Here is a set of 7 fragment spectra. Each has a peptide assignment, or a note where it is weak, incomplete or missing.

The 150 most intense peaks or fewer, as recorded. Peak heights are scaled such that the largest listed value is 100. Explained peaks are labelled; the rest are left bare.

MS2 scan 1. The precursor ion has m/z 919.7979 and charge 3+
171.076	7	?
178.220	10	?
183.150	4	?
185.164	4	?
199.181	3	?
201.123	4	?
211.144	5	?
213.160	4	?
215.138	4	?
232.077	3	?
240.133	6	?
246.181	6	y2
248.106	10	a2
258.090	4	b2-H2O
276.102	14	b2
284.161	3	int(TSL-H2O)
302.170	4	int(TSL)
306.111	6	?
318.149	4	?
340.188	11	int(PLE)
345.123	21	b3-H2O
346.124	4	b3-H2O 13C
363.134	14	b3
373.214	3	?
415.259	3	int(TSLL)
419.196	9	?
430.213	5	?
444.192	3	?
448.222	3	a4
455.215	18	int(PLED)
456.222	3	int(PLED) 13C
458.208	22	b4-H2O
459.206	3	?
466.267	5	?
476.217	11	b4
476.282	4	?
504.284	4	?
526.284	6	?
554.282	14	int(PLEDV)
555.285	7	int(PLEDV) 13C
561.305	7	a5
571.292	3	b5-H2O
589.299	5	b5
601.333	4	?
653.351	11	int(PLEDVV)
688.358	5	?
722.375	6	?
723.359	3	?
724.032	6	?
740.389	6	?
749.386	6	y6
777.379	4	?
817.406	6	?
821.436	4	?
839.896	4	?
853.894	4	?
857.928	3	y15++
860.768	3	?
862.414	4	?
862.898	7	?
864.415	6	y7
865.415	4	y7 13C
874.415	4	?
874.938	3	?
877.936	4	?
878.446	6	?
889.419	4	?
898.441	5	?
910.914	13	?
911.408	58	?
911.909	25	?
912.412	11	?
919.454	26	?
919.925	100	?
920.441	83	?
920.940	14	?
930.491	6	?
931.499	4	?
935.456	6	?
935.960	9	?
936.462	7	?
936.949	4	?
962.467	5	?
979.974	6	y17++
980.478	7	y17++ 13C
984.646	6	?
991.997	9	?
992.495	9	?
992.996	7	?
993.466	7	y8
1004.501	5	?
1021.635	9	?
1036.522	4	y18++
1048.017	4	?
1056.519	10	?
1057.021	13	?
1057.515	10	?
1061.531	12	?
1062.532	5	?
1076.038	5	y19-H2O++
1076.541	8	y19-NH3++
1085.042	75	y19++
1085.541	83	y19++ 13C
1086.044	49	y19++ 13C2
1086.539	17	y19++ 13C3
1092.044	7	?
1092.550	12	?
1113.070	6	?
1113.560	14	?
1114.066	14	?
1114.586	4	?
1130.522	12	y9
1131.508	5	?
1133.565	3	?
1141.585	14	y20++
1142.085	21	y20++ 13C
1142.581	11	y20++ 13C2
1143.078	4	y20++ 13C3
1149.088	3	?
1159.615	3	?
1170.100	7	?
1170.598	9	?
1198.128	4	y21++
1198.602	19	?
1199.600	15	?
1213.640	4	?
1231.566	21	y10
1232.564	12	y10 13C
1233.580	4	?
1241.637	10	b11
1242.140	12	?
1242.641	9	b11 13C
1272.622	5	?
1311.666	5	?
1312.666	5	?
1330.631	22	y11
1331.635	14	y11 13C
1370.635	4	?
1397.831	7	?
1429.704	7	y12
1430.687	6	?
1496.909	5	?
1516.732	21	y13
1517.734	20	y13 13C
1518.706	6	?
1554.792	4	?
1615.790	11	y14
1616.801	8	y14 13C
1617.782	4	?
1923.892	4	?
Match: C[Propionamide]TSLLPLEDVVSVVTHEDC[Carbamidomethyl]ITEVK
ID confidence: fair

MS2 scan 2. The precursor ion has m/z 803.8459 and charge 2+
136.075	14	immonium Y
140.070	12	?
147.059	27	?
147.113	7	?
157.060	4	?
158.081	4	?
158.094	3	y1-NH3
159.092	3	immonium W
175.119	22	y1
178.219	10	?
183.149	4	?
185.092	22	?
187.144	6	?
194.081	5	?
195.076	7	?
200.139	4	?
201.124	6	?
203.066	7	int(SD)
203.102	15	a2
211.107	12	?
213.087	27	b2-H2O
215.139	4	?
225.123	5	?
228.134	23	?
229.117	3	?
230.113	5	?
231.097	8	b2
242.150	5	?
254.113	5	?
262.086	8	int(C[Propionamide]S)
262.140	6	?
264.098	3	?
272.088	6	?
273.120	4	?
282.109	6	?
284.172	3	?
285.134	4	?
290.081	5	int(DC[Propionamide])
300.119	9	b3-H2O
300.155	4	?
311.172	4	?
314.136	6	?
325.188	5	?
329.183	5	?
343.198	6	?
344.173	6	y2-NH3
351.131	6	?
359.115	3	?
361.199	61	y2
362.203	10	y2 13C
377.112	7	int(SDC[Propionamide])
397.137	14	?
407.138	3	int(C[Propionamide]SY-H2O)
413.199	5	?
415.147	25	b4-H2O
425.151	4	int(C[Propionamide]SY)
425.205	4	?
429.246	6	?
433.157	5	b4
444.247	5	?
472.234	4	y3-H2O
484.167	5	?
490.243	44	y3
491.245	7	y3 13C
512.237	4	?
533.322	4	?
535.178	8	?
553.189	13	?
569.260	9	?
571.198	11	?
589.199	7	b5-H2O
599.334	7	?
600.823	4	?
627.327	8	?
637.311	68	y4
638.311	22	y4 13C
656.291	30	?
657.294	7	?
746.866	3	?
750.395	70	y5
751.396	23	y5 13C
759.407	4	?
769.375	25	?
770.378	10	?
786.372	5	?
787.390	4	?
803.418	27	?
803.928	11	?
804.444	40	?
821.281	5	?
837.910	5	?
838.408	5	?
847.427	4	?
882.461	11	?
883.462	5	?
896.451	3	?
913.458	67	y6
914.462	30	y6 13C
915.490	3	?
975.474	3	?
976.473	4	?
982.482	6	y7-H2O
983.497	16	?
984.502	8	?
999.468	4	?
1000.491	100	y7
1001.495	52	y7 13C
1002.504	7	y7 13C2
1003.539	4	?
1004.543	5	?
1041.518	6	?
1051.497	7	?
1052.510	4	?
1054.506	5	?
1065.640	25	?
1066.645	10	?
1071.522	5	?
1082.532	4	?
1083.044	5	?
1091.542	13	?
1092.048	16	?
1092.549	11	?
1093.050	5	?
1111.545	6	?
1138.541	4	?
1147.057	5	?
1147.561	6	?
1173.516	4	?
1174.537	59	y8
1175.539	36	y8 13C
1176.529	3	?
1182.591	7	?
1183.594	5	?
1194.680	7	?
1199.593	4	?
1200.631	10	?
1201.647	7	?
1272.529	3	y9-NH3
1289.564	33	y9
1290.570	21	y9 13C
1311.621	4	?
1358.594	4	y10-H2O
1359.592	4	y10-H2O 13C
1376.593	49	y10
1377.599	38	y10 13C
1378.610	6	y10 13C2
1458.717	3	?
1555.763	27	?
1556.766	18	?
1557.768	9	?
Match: ETSDC[Propionamide]SYLFEWR
ID confidence: fair

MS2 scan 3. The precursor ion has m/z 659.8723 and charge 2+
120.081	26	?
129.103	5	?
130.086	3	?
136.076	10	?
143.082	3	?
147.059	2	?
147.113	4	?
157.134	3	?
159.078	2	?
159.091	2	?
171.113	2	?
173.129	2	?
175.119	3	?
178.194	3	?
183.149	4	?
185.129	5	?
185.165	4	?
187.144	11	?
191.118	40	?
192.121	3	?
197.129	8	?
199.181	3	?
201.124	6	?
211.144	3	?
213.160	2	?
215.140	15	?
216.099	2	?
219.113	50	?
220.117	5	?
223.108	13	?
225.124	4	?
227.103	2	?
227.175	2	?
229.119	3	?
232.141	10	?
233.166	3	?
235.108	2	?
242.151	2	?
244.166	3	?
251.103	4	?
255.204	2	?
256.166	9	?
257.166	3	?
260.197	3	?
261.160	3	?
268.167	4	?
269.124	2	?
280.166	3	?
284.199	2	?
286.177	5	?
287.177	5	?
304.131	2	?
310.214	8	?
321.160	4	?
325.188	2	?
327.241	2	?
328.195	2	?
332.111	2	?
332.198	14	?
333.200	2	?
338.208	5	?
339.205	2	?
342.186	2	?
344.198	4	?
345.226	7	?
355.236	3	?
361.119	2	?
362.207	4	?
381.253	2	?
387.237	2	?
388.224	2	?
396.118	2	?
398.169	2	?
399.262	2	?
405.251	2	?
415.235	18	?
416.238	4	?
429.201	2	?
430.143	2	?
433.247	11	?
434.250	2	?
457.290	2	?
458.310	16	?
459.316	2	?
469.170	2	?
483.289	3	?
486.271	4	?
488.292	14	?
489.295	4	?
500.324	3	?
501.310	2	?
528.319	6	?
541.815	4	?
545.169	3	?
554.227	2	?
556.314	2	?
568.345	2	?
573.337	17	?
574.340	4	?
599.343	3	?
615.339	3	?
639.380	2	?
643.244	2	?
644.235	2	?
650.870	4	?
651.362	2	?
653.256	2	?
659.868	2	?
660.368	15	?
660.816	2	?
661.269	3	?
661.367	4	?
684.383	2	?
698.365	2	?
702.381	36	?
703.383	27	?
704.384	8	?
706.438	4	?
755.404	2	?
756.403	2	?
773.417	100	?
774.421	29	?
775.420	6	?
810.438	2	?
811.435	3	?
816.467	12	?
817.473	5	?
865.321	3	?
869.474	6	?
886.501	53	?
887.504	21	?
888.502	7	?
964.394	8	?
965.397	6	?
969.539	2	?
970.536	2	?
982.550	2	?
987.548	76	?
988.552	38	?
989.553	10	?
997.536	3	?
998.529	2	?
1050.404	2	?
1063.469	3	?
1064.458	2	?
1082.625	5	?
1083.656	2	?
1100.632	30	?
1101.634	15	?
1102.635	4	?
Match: none found

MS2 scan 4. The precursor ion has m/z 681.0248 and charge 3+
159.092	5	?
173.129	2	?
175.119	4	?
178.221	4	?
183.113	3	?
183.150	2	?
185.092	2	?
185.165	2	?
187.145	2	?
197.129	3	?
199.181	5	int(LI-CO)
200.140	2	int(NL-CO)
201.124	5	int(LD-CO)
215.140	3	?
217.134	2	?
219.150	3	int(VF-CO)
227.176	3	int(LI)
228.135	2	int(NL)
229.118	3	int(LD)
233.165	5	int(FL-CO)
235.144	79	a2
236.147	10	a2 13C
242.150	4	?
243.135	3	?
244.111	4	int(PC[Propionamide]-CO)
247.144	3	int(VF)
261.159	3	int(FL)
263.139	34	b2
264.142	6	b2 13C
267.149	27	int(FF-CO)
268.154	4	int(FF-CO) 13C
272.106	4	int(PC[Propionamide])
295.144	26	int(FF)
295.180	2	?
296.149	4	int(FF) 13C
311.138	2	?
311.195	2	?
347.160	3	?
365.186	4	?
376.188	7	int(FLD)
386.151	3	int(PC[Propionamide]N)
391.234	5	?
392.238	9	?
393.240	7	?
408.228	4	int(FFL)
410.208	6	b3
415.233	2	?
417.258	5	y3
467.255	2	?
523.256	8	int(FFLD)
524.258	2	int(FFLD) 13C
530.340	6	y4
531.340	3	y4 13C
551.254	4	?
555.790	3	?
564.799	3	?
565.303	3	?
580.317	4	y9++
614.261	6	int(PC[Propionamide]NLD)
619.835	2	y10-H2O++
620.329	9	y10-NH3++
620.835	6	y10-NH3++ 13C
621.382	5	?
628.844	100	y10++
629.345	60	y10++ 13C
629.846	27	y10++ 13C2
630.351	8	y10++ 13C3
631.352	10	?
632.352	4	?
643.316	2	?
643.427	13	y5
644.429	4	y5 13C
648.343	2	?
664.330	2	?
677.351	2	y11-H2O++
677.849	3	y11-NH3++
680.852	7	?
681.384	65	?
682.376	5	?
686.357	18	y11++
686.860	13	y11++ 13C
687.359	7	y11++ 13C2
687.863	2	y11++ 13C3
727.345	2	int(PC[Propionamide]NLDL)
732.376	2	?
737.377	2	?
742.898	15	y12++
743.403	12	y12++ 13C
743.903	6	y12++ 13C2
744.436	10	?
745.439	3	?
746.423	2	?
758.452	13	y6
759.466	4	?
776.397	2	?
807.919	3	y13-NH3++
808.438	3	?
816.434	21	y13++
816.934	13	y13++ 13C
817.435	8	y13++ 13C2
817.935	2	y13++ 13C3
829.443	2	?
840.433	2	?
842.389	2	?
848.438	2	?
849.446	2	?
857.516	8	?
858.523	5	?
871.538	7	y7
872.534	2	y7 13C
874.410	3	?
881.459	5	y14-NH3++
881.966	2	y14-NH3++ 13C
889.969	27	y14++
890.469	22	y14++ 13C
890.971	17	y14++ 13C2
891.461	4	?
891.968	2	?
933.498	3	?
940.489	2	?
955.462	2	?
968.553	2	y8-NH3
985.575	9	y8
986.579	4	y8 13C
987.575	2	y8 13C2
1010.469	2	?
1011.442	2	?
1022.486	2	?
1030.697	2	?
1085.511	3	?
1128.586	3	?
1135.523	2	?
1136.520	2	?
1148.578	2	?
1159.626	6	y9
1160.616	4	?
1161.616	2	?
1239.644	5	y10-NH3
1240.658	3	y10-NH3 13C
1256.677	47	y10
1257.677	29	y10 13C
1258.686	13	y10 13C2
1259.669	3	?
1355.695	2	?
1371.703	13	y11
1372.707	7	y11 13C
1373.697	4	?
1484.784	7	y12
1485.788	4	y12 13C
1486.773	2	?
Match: YVFFLDPC[Propionamide]NLDLINRK
ID confidence: good

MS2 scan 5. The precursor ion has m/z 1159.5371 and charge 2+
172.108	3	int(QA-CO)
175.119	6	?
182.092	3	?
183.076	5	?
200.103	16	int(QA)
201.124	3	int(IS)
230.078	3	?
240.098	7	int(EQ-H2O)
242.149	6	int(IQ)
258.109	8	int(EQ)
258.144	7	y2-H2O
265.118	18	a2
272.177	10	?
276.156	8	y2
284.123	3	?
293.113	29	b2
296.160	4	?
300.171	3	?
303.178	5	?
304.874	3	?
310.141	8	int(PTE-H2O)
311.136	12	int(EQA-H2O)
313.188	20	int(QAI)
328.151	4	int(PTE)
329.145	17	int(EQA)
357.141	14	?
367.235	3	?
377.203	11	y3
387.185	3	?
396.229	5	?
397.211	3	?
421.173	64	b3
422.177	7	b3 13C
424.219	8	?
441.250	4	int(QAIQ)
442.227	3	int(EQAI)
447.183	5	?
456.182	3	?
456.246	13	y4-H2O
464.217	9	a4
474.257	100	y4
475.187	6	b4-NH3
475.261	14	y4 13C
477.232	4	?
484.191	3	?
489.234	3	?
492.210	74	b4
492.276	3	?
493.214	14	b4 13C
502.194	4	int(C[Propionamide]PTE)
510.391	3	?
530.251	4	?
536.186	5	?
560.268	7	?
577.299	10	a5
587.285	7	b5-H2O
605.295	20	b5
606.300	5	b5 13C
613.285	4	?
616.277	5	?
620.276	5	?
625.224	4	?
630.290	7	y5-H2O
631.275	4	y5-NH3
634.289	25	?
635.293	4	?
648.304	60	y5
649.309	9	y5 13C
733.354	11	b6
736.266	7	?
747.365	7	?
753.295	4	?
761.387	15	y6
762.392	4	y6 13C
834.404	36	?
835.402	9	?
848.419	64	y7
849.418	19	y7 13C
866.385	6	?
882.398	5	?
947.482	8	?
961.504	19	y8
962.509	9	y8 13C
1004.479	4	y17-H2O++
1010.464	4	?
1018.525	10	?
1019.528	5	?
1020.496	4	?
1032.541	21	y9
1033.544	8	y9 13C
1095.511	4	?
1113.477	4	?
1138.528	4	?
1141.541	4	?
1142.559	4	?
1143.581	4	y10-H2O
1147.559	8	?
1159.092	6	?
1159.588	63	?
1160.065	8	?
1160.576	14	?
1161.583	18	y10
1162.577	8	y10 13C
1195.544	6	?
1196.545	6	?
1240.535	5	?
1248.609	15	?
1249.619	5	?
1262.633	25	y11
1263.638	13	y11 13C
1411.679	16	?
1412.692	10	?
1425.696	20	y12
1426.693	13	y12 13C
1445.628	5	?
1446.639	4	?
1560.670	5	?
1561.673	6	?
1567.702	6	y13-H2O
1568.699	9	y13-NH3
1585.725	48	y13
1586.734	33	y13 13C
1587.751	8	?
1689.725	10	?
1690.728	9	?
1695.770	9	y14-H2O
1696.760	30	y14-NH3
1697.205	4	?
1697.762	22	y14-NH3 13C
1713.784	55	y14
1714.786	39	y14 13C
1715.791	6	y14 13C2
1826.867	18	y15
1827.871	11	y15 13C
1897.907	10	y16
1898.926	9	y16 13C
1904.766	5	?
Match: YEQAIQC[Carbamidomethyl]YTEAISLC[Propionamide]PTEK
ID confidence: good

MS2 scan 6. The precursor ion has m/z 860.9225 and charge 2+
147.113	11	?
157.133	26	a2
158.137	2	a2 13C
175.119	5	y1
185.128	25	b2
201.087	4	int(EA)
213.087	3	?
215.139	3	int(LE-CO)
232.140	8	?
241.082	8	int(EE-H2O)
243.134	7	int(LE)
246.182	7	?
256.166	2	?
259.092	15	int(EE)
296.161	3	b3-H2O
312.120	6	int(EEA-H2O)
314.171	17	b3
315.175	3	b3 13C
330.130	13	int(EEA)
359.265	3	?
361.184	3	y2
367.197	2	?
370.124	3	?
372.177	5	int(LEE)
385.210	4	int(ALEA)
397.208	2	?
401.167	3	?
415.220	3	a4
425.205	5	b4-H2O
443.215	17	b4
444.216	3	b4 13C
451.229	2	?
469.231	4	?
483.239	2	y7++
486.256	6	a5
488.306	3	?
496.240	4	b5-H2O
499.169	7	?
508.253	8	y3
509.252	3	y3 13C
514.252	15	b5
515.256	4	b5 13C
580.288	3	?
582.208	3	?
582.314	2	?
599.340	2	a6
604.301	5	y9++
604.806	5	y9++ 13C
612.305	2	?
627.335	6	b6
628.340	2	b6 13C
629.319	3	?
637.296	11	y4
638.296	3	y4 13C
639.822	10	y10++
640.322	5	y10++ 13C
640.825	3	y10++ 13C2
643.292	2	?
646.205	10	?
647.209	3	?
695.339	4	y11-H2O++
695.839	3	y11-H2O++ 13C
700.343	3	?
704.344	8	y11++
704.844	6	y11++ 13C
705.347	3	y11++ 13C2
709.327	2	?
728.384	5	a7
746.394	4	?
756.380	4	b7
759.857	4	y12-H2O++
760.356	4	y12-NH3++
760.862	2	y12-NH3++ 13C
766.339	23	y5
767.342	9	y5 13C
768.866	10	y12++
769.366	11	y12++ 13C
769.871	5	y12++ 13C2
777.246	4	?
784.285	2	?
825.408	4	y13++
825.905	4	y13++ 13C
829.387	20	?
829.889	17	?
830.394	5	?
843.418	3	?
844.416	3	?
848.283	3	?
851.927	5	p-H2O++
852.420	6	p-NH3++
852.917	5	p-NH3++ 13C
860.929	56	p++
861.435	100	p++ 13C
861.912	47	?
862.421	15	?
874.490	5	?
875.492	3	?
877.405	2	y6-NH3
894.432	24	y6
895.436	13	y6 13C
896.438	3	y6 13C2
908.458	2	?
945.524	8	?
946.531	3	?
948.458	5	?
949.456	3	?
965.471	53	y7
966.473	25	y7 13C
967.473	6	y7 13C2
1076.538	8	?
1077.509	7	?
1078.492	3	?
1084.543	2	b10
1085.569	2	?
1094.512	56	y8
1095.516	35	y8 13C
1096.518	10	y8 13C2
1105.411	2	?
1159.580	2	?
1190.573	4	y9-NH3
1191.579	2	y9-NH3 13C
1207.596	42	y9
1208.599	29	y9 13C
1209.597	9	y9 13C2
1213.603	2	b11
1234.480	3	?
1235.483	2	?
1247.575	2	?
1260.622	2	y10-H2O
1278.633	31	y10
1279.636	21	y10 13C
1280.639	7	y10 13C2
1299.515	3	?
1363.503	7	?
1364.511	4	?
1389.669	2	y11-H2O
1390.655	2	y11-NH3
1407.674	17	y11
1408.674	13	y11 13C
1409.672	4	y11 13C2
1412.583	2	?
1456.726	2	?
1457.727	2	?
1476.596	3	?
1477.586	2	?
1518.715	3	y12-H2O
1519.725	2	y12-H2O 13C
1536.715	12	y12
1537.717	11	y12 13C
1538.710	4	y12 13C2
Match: ALEEALEAKEEFE[Carbamidomethyl]R
ID confidence: fair

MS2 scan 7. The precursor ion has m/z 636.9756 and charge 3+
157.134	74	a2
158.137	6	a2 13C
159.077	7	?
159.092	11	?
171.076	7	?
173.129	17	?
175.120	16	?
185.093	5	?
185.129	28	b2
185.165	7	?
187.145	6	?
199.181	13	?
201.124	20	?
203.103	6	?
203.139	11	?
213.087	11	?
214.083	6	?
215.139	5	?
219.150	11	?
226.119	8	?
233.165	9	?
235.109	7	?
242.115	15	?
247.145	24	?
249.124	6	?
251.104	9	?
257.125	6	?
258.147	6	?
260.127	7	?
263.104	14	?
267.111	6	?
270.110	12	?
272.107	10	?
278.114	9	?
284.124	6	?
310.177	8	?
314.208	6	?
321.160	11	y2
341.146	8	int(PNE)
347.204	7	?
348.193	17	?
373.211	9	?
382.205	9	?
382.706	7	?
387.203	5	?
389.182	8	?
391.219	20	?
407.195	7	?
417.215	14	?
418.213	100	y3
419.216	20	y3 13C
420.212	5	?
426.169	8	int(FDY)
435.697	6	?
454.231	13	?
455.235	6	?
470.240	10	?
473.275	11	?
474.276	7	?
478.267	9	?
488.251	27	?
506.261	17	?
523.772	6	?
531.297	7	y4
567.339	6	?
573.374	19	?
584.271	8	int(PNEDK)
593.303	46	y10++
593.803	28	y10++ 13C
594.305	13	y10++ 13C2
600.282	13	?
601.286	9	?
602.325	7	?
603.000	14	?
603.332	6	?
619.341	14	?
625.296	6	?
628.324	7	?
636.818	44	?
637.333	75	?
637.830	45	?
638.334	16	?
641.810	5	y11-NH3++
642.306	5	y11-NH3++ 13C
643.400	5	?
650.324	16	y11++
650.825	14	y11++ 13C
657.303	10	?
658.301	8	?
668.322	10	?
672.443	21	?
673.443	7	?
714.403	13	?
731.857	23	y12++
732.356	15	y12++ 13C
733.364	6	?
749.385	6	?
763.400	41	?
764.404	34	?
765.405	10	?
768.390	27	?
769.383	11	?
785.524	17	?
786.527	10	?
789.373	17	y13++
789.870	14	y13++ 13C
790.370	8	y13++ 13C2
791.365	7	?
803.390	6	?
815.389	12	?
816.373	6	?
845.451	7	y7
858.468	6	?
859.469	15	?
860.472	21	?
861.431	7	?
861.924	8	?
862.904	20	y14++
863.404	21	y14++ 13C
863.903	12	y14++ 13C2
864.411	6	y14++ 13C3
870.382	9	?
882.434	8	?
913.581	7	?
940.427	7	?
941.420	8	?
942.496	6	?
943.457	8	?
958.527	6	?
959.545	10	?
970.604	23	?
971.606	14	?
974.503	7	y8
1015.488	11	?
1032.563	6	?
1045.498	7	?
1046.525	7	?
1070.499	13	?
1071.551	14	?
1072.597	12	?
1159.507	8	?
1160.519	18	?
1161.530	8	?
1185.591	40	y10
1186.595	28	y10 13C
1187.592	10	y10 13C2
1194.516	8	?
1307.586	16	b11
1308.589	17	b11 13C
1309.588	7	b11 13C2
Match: ALFDYNPNEDKAIPC[Propionamide]K
ID confidence: fair

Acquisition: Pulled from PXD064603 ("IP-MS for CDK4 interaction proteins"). The sample was taken from Homo sapiens. Flag immunoprecipitation-mass spectrometry was used to find proteins that interact with CDK4, seeking deubiquitinases that control CDK4 stability. HEK-293T cells were transfected with Flag-tagged CDK4 or an empty Flag vector and the anti-Flag pull-downs were compared. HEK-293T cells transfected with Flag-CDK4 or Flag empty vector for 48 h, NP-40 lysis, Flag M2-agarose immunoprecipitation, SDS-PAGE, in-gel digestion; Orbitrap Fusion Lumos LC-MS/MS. Recorded for this sample: strain: HEK-293T; material: cells; genotype: Flag empty vector; treatment: anti-Flag immunoprecipitation; time: 48 h after transfection; extract: Flag M2-agarose pull-down, SDS-PAGE. The proteins underwent trypsin digestion. Spectra were acquired by HCD fragmentation; the instrument was Orbitrap Fusion Lumos.